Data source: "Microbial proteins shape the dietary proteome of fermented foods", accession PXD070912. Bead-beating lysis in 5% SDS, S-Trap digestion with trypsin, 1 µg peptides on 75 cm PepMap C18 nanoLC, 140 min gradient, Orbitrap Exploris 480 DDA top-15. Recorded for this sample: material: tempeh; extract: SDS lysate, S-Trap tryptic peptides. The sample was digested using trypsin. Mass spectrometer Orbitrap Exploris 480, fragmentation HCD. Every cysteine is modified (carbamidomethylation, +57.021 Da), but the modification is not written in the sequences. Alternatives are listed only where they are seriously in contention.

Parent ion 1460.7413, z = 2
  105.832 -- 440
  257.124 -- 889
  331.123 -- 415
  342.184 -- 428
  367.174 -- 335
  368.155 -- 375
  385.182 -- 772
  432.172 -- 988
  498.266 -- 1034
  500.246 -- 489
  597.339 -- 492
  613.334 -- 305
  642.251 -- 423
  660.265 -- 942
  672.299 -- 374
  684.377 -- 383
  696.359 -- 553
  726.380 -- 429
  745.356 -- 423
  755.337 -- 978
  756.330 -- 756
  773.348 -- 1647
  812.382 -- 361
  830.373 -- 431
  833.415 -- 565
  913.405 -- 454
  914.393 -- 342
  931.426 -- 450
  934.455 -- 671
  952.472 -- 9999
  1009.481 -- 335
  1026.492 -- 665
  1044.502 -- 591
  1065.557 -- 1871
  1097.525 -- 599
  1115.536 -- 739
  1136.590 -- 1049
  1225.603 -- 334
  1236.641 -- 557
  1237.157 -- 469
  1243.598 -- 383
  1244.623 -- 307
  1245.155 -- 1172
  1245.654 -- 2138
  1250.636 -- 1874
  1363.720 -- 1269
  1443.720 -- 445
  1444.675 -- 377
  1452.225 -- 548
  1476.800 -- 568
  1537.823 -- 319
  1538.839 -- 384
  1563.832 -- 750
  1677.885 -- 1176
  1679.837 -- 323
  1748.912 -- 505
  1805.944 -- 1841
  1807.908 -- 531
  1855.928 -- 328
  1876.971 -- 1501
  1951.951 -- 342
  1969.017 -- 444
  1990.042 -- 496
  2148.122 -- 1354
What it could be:
#1 TNDTPMIGTLAGANSLLNALPEEVIQHT: firm, 99%
PTMs: none
Error: +1.1 ppm
Bonds covered: 22 of 27
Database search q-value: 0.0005
Cleavage: one end was not made by the enzyme
Residues whose order the peaks leave open: T1-D3, P5-M6, P21-E22, H27-T28
Assigned peaks: y2 257.124, y3 385.182, y4 498.266, y5 597.339, y6 726.380, y8 952.472, y9 1065.557, y10 1136.590, y11 1250.636, y12 1363.720, y13 1476.800, y14 1563.832, y15 1677.885, y16 1748.912, y17 1805.944, y18 1876.971, y19 1990.042, y21 2148.122, y24^2+ 1245.155, b3 331.123, b4 432.172, b6 660.265, b7 773.348, b8 830.373, b9 931.426, b10 1044.502, b11 1115.536, b13 1243.598, b15 1444.675, b19 1855.928, b20 1969.017, y3-H2O 367.174, y3-NH3 368.155, y8-H2O 934.455, y24-NH3^2+ 1236.641, b6-H2O 642.251, b7-H2O 755.337, b7-NH3 756.330, b9-H2O 913.405, b9-NH3 914.393, b10-H2O 1026.492, b11-H2O 1097.525, a7 745.356, p-NH3^2+ 1452.225, int. PMI 342.184, int. PMIGTL 613.334, int. PEEVIQ 696.359, y24^2+ isotope 1245.654